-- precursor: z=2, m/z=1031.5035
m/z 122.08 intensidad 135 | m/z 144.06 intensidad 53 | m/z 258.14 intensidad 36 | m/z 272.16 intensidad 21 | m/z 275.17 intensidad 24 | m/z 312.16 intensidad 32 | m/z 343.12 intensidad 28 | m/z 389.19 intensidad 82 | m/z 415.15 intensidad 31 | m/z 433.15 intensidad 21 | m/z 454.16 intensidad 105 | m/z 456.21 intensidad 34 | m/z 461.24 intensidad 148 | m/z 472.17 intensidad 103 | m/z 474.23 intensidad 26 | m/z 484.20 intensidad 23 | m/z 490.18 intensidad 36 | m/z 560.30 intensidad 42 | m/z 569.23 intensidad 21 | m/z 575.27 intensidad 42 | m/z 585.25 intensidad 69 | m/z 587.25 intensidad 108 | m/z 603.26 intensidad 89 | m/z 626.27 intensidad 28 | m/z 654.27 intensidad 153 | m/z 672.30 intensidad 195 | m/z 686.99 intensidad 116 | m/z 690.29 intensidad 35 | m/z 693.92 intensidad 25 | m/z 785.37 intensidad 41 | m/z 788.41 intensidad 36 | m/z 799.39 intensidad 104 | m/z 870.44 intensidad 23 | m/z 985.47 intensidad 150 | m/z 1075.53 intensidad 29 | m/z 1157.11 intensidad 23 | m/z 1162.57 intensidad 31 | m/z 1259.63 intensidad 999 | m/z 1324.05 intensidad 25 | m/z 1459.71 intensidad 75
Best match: ESDTGLSIPSTWDLVADQK - very strong, 99%
PTMs: none; Precursor mass error: +1.1 ppm; Intensity explained: 57%; Backbone bonds with an ion: 11 of 18; Order taken from the database: E1-T4, T11-W12, D13-L14, A16-D17, Q18-K19
Annotation:
m/z 122.08 intensidad 135 "unassigned" | m/z 144.06 intensidad 53 "unassigned" | m/z 258.14 intensidad 36 "y2-NH3+" | m/z 272.16 intensidad 21 "TGL internal" | m/z 275.17 intensidad 24 "y2+" | m/z 312.16 intensidad 32 "unassigned" | m/z 343.12 intensidad 28 "unassigned" | m/z 389.19 intensidad 82 "unassigned" | m/z 415.15 intensidad 31 "b4-H2O+" | m/z 433.15 intensidad 21 "b4+" | m/z 454.16 intensidad 105 "unassigned" | m/z 456.21 intensidad 34 "unassigned" | m/z 461.24 intensidad 148 "y4+" | m/z 472.17 intensidad 103 "b5-H2O+" | m/z 474.23 intensidad 26 "unassigned" | m/z 484.20 intensidad 23 "unassigned" | m/z 490.18 intensidad 36 "b5+" | m/z 560.30 intensidad 42 "y5+" | m/z 569.23 intensidad 21 "unassigned" | m/z 575.27 intensidad 42 "a6+" | m/z 585.25 intensidad 69 "b6-H2O+" | m/z 587.25 intensidad 108 "PSTWD internal" | m/z 603.26 intensidad 89 "b6+" | m/z 626.27 intensidad 28 "unassigned" | m/z 654.27 intensidad 153 "unassigned" | m/z 672.30 intensidad 195 "unassigned" | m/z 686.99 intensidad 116 "unassigned" | m/z 690.29 intensidad 35 "b7+" | m/z 693.92 intensidad 25 "unassigned" | m/z 785.37 intensidad 41 "b8-H2O+" | m/z 788.41 intensidad 36 "y7+" | m/z 799.39 intensidad 104 "unassigned" | m/z 870.44 intensidad 23 "unassigned" | m/z 985.47 intensidad 150 "unassigned" | m/z 1075.53 intensidad 29 "y9+" | m/z 1157.11 intensidad 23 "unassigned" | m/z 1162.57 intensidad 31 "y10+" | m/z 1259.63 intensidad 999 "y11+" | m/z 1324.05 intensidad 25 "unassigned" | m/z 1459.71 intensidad 75 "unassigned"

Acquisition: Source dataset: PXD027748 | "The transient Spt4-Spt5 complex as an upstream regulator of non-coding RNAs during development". Organism(s): Paramecium tetraurelia. Experimental condition: material: whole-cell extract; time: beginning of sexual cycle (meiosis); medium: WGP medium, then starved; extract: anti-FLAG immunoprecipitate. The digestion used trypsin. Acquisition was done on Q Exactive.